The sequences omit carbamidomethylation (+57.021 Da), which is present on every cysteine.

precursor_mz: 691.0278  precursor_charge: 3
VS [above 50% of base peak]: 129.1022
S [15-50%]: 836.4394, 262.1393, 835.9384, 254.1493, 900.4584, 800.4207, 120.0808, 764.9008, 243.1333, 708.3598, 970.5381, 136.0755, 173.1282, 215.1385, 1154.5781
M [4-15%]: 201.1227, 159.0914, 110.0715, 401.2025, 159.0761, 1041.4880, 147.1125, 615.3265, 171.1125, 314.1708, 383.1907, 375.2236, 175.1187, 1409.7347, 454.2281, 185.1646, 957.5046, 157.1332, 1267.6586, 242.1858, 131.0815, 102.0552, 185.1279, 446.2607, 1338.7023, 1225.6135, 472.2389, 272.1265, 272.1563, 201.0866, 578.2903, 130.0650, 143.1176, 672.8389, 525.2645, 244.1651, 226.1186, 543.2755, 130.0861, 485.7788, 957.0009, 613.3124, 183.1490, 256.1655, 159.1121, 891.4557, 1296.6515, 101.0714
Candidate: ASLEAAIADAEQRGELAIKD (99%)
Mods: none | Elemental formula: C87H147N25O33 | Precursor error: +1.1 ppm | Cleavages seen: 11 of 19 | Source protein: Keratin, type II cytoskeletal 8 (KRT8, P05787) | Residues: 329-348 | Taxon: Homo sapiens | Residues whose order the peaks leave open: A1-S2, A10-L16, K19-D20
Annotation: 101.0714: immonium Q, 102.0552: immonium E, 131.0815: a2, 159.0761: b2, 244.1651: a3, 254.1493: b3-H2O, 256.1655: int AAI, 262.1393: y2, 314.1708: int LEA, 375.2236: y3, 383.1907: b4-H2O, 401.2025: b4, 446.2607: y4, 454.2281: b5-H2O, 472.2389: b5, 525.2645: b6-H2O, 543.2755: b6, 615.3265: y11^2+, 672.8389: y12^2+, 708.3598: y13^2+, 764.9008: y14^2+, 800.4207: y15^2+, 835.9384: y16^2+, 836.4394: y16^2+ iso1, 891.4557: y17-H2O^2+, 900.4584: y17^2+, 957.0009: y18^2+, 957.5046: y18^2+ iso1

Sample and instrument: The biological source of the sample is Homo sapiens. Recorded for this sample: material: cell line; strain: OVCA433. Frag. method: HCD.